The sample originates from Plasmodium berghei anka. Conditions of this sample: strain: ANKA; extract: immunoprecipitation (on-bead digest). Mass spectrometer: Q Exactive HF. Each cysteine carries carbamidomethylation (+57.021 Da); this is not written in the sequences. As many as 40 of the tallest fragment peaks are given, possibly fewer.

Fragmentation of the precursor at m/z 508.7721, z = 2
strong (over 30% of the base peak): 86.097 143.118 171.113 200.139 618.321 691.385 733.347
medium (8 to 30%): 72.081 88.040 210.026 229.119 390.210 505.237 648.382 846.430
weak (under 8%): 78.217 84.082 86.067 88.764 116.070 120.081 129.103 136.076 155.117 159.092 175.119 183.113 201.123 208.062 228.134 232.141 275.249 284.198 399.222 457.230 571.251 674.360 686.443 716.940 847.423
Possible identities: no confident match
Precursor neutral mass: 1015.530 Da